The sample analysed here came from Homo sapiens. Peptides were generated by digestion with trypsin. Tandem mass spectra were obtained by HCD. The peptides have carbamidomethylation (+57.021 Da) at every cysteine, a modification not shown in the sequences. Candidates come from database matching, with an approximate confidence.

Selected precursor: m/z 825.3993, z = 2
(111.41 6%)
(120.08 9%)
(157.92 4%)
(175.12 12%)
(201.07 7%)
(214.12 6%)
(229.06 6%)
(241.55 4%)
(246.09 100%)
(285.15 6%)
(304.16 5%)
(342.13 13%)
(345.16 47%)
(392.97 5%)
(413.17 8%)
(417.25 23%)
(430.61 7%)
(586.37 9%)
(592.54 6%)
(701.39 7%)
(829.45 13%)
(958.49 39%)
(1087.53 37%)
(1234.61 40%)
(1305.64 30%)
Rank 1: MNVAFEEQNAVLQ[+0.9840]R
Confidence: 90%
Could also be: MNVAFEEQN[+0.9840]AVLQR, probability 5%
The site of the modification is ambiguous.
Modifications: deamidation on Q13; Calculated monoisotopic mass: 1648.7879 Da; Matched intensity: 84%; Backbone bonds with an ion: 10 of 13; Precursor neutral mass: 1648.784 Da; Order not fixed by the main ion series: M1-N2, N9-V11
Marked peaks for the first candidate: b2 at 246.09; b3 at 345.16; y10 at 1234.61; y8 at 958.49; y9 at 1087.53; y11 at 1305.64; y3 at 417.25; y7 at 829.45; y1 at 175.12; F immonium at 120.08; y6 at 701.39; internal-NVA at 285.15; internal-NV at 214.12; b2-NH3 at 229.06; y2 at 304.16